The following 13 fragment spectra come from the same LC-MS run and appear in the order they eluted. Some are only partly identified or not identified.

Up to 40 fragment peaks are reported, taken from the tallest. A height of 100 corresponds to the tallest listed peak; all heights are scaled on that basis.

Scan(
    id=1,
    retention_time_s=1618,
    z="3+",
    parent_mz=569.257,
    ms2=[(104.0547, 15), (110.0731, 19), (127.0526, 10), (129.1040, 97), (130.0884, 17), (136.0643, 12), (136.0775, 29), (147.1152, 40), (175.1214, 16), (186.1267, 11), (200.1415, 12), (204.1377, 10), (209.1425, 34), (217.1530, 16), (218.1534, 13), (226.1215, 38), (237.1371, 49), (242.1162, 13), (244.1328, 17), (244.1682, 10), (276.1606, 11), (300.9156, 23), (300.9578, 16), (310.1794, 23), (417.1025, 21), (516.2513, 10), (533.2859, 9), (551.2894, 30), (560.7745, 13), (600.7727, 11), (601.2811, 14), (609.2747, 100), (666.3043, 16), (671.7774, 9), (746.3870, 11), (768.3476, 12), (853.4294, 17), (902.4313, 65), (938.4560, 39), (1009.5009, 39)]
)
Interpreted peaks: no ion series assigned
Likeliest peptide: no peptide assigned

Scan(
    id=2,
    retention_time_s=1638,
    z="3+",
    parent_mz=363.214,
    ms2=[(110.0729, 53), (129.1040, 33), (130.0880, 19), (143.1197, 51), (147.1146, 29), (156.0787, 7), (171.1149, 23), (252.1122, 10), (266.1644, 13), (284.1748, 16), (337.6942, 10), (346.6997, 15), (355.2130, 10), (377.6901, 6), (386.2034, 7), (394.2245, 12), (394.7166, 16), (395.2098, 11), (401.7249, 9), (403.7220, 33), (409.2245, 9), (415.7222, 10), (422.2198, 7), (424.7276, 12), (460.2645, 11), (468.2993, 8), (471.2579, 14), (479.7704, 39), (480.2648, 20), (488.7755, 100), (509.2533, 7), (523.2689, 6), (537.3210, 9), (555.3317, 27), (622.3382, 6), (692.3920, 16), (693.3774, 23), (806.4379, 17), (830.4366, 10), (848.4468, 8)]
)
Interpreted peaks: no ion series assigned
Likeliest peptide: unassigned

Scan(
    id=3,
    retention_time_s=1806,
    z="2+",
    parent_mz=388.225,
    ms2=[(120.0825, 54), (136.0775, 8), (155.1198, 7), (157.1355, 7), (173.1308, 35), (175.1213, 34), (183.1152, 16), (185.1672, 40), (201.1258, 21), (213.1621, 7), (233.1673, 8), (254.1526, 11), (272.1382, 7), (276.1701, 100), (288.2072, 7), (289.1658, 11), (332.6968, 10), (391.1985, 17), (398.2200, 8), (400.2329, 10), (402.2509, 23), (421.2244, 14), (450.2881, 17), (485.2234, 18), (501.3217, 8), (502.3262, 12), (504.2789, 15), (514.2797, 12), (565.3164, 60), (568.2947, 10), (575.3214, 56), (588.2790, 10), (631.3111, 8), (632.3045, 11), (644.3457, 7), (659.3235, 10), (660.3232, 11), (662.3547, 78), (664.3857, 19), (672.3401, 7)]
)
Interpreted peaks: 173.1308 a2; 175.1213 y1; 183.1152 b2-H2O; 201.1258 b2; 254.1526 b3-H2O; 276.1701 y2; 391.1985 y3; 504.2789 y4; 575.3214 y5; 644.3457 y6-H2O; 662.3547 y6
Likeliest peptide: LSAIDTR (98%)

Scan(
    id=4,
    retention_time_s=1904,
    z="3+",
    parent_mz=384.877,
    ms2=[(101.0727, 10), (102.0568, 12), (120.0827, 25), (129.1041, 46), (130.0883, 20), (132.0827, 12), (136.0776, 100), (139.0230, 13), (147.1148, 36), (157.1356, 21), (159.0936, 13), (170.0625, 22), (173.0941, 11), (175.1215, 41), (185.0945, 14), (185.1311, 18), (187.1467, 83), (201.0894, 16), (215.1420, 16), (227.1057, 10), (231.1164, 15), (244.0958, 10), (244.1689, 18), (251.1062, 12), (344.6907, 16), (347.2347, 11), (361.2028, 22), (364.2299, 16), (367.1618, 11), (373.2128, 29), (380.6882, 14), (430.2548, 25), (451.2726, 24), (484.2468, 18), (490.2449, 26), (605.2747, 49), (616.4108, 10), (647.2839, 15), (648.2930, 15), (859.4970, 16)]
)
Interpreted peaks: no ion series assigned
Likeliest peptide: no peptide assigned

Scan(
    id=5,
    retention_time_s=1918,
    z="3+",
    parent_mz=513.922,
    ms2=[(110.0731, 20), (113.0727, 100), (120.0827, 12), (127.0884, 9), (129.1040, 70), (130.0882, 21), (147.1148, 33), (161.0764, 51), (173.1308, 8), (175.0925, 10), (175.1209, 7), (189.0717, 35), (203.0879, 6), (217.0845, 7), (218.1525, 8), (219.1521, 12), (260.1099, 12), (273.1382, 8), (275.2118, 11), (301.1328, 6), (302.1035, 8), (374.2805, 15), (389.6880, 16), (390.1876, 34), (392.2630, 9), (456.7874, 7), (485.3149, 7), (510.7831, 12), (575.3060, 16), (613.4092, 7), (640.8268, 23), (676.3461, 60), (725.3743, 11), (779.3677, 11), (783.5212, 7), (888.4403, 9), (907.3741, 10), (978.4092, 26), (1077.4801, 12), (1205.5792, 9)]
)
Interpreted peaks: 129.1040 y1-H2O; 130.0882 y1-NH3; 147.1148 y1; 161.0764 a2; 189.0717 b2; 260.1099 b3; 275.2118 y2; 374.2805 y3; 510.7831 y8²⁺; 575.3060 y9²⁺; 640.8268 y10²⁺; 676.3461 y11²⁺
Likeliest peptide: GMAMEYRPDDVKK (99%)

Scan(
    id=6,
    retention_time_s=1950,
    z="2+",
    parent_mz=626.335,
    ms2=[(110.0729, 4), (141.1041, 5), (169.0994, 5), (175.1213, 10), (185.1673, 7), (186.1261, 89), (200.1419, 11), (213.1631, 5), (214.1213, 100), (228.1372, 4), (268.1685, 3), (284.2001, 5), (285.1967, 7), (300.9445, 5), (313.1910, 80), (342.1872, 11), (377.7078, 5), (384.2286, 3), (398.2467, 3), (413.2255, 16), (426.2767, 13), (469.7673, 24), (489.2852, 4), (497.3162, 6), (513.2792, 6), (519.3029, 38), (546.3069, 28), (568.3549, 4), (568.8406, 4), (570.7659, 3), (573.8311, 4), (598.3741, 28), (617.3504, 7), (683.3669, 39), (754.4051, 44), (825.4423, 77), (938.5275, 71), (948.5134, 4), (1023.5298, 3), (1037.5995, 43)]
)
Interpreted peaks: no ion series assigned
Likeliest peptide: no peptide assigned

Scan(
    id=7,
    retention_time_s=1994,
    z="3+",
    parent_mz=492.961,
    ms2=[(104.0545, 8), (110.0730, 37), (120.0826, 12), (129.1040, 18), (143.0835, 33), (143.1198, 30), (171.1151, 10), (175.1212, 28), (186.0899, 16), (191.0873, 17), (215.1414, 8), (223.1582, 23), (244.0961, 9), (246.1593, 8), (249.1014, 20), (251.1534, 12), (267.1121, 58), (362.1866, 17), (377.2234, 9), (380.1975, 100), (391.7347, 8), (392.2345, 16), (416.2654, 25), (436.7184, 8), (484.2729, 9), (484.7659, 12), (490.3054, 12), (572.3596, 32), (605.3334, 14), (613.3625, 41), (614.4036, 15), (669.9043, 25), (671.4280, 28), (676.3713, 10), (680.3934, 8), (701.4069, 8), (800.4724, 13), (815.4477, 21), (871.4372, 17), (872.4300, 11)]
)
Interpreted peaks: no ion series assigned
Likeliest peptide: no reliable match

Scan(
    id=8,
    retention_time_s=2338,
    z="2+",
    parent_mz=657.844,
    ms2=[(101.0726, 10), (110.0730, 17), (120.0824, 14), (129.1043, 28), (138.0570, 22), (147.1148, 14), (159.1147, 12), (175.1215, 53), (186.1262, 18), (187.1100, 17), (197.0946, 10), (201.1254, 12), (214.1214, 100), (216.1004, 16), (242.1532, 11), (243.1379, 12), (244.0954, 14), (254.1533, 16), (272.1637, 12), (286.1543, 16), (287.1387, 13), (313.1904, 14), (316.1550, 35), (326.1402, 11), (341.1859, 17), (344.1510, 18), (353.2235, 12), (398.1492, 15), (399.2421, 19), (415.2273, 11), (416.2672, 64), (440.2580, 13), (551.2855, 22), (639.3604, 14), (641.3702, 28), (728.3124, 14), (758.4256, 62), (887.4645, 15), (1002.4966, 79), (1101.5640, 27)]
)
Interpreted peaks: no ion series assigned
Likeliest peptide: unknown

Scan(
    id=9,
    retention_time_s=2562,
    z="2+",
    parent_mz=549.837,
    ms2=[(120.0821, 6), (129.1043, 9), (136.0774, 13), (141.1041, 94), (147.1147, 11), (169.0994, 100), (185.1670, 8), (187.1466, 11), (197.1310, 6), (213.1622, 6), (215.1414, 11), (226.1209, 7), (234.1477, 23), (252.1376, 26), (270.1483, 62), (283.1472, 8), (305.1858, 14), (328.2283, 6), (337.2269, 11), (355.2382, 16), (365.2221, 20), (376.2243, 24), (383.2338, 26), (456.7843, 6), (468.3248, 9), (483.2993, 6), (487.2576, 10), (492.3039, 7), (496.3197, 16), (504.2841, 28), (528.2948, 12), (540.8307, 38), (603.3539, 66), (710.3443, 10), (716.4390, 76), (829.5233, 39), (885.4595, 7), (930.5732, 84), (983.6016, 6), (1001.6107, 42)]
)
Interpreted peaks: 129.1043 y1-H2O; 141.1041 a2; 147.1147 y1; 169.0994 b2; 185.1670 internal-LV-CO; 187.1466 internal-TL-CO; 197.1310 internal-TL-H2O; 213.1622 internal-LV; 215.1414 internal-TL; 234.1477 y2; 252.1376 b3-H2O; 270.1483 b3; 305.1858 y3; 328.2283 internal-TLL; 355.2382 a4; 365.2221 b4-H2O; 376.2243 y4; 383.2338 b4; 456.7843 y9-H2O²⁺; 468.3248 a5; 487.2576 y5-NH3; 492.3039 y10-H2O²⁺; 496.3197 b5; 504.2841 y5; 540.8307 precursor-H2O²⁺; 603.3539 y6; 716.4390 y7; 829.5233 y8; 930.5732 y9; 983.6016 y10-H2O; 1001.6107 y10
Likeliest peptide: PATLLVQAASK (90%)

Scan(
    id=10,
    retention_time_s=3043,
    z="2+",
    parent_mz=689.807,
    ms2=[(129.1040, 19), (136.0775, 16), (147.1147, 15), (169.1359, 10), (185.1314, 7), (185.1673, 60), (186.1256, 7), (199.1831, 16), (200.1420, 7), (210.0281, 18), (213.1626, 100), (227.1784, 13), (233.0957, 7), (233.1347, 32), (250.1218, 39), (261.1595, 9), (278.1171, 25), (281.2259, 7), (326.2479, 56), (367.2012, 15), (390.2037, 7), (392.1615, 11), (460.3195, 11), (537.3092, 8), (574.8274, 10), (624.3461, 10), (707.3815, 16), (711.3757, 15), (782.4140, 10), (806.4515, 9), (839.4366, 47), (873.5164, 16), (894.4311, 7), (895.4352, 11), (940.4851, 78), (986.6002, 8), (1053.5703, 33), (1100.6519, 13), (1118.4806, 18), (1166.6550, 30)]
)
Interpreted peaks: no ion series assigned
Likeliest peptide: unassigned

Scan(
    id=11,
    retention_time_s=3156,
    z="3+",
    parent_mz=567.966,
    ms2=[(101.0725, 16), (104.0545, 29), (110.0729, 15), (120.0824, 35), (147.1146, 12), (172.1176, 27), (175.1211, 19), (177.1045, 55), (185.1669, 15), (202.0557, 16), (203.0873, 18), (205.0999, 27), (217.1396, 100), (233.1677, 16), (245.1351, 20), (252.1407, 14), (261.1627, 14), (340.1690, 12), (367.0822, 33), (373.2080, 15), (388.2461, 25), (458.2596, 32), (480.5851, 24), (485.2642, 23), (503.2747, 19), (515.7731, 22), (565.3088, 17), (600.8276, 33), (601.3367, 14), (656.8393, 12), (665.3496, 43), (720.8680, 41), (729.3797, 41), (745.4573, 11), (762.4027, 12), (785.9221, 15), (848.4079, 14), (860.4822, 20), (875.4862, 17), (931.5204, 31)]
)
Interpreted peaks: no ion series assigned
Likeliest peptide: unidentified

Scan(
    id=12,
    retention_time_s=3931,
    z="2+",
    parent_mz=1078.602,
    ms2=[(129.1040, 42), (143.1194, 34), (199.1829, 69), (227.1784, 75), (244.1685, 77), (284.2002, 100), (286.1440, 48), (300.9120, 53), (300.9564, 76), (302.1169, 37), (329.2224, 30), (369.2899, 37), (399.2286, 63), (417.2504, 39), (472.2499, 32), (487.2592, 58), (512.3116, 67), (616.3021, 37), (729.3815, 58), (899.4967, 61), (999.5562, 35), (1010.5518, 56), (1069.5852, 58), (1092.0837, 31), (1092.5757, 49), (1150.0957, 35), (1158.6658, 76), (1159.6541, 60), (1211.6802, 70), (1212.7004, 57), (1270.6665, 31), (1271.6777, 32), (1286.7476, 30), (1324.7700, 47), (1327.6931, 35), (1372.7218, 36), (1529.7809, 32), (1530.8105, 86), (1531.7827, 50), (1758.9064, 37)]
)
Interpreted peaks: no ion series assigned
Likeliest peptide: no reliable match
Part of the spectrum fits: IIGIDLGTTNSAVAVLEGGEPK (2+), giving 512.3116 b5; 729.3815 y7; 1069.5852 y11; 1270.6665 y13; 1529.7809 y16

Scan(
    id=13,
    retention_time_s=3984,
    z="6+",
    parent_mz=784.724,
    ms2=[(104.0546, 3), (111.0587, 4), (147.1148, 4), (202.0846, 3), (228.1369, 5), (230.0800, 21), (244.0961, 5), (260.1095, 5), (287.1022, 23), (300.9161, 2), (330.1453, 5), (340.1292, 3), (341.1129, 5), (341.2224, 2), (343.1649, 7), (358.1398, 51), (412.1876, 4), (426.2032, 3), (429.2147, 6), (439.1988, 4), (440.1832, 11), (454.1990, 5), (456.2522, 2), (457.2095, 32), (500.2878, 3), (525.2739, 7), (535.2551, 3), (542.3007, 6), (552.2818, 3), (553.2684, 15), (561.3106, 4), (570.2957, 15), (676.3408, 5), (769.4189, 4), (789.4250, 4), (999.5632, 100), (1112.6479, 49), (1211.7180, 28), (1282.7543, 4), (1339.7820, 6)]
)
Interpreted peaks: no ion series assigned
Likeliest peptide: unassigned

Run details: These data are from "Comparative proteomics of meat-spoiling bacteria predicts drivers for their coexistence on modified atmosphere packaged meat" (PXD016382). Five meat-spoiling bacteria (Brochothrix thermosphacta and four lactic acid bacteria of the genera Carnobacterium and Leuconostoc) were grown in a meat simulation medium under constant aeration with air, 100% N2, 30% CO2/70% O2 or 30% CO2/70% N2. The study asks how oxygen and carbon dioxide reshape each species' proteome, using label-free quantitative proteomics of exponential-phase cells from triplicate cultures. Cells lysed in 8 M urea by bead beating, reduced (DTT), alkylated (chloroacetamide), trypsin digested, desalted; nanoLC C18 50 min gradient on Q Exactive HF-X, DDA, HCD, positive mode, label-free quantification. Sample conditions: material: bacterial cells; medium: meat simulation medium; time: exponential growth phase. Digestion was done with trypsin. Recorded with HCD fragmentation (instrument: Q Exactive HF-X).